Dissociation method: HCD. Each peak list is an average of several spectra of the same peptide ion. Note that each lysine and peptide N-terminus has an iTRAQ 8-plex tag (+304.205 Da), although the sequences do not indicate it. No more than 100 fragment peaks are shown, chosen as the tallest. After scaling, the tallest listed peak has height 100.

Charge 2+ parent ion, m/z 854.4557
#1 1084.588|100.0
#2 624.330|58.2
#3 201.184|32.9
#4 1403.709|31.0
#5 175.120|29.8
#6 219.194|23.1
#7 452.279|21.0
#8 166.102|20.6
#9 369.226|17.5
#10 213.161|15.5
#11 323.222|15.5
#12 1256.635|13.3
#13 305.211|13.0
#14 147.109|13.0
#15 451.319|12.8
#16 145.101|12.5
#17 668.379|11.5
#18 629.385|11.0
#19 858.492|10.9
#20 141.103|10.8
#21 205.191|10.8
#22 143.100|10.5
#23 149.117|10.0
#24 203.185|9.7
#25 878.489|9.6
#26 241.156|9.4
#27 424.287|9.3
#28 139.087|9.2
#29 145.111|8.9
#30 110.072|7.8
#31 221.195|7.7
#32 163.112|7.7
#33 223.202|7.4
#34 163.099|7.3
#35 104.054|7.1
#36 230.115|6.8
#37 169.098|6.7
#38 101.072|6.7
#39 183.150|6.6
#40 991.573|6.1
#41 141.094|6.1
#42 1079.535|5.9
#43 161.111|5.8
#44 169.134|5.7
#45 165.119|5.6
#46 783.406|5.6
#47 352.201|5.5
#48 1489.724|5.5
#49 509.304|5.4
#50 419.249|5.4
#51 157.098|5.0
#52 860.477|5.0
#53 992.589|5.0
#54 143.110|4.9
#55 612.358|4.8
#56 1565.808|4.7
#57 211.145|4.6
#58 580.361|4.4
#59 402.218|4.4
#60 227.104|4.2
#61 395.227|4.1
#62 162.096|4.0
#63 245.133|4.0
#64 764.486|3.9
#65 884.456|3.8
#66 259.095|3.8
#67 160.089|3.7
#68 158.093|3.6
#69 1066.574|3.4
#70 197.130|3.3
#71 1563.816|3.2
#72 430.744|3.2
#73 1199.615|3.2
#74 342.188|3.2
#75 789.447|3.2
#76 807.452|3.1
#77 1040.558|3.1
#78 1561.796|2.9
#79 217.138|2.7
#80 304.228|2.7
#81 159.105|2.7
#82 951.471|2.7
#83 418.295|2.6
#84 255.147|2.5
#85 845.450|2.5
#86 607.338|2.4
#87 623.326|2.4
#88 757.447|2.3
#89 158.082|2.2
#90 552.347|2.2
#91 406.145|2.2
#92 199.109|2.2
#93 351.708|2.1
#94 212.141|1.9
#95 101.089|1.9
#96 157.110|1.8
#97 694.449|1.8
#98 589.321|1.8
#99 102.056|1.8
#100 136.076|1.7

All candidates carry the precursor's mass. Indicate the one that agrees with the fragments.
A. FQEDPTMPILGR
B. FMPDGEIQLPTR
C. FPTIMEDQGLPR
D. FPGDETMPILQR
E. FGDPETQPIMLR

Best fit: E

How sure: 0.99
Peak identities: 101.072 is imm(Q) | 102.056 is imm(E) | 104.054 is imm(M) | 157.110 is y1-H2O | 158.093 is y1-NH3 | 175.120 is y1 | 305.211 is cleaved tag | 342.188 is int PIM | 402.218 is y3-NH3 | 419.249 is y3 | 424.287 is a1 | 452.279 is b1 | 509.304 is b2 | 612.358 is y5-NH3 | 624.330 is b3 | 629.385 is y5 | 757.447 is y6 | 845.450 is precursor-H2O++ | 858.492 is y7 | 951.471 is b6 | 1066.574 is y9-H2O | 1079.535 is b7 | 1084.588 is y9 | 1199.615 is y10 | 1256.635 is y11